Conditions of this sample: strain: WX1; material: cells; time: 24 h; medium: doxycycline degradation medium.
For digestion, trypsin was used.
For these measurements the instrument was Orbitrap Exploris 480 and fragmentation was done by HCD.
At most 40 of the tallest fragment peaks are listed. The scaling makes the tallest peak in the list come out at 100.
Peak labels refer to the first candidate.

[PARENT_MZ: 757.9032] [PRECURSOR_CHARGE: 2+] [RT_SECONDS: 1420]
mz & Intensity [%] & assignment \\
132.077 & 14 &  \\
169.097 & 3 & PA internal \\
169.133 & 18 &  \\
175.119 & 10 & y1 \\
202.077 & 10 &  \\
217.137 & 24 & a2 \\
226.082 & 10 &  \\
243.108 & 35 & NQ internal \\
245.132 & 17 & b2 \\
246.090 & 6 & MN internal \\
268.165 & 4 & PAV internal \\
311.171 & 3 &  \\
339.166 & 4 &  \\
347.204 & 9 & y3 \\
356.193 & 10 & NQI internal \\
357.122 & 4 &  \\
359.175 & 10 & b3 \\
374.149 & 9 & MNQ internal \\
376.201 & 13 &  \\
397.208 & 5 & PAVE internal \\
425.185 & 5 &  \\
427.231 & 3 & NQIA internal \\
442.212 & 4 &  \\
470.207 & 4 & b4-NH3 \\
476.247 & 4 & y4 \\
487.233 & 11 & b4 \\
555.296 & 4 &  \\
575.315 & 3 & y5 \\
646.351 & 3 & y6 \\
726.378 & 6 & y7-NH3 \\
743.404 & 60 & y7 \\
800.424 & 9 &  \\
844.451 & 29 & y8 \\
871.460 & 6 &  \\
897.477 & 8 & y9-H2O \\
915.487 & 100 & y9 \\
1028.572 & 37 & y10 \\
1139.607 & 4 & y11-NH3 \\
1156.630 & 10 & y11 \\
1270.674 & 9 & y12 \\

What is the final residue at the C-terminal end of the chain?
The residue is arginine (R).

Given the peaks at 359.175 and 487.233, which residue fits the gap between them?
Difference 128.058, in line with glutamine (Q) (residue mass 128.059).

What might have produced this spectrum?
LMNQIATPAVETAR
Match probability: 0.99

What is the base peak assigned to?
The signal at m/z 915.487 is annotated y9: the last 9 residues (ATPAVETAR), charge 1+.

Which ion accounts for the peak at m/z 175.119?
Ion y1 is the peak at m/z 175.119: the last residue (R), charge 1+.

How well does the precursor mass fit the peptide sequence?
Taking 757.9034 as the calculated m/z, the error equals -0.3 ppm.

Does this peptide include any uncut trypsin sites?
It has none.